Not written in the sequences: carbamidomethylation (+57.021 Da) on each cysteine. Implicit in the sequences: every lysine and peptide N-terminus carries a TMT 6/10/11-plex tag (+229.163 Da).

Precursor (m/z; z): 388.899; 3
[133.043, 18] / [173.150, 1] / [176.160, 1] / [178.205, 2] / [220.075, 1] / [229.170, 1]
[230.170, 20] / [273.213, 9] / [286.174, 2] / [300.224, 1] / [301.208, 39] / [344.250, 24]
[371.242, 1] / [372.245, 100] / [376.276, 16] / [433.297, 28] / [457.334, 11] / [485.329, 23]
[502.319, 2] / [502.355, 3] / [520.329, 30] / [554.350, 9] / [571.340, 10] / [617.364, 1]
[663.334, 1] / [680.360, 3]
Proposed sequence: AAICSGK (prob. 99%)
Modified residues: only the fixed ones
Calculated mass: 1163.6738 Da
Matched intensity: 90%
Backbone bonds with an ion: 6 of 6
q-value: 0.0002
Annotated peaks:
[133.043, 18] (immonium C(cam)) / [173.150, 1] (unassigned) / [176.160, 1] (unassigned) / [178.205, 2] (unassigned) / [220.075, 1] (unassigned) / [229.170, 1] (unassigned)
[230.170, 20] (whole tag) / [273.213, 9] (a_1) / [286.174, 2] (unassigned) / [300.224, 1] (unassigned) / [301.208, 39] (b_1) / [344.250, 24] (a_2)
[371.242, 1] (unassigned) / [372.245, 100] (b_2) / [376.276, 16] (y_1) / [433.297, 28] (y_2) / [457.334, 11] (a_3) / [485.329, 23] (b_3)
[502.319, 2] (y_3-18) / [502.355, 3] (unassigned) / [520.329, 30] (y_3) / [554.350, 9] (unassigned) / [571.340, 10] (unassigned) / [617.364, 1] (unassigned)
[663.334, 1] (y_4-17) / [680.360, 3] (y_4)

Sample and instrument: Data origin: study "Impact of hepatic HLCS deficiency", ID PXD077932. The sample was taken from Mus musculus. Experimental condition: run type: fraction series; material: liver; genotype: Hlcs floxed; time: 24 h fasted; tmt mix: eGFP-injected control and iCre-injected Hlcs liver knockout; fraction: 6. Protease used: trypsin. MS2 spectra: HCD, acquired on Orbitrap Fusion Lumos.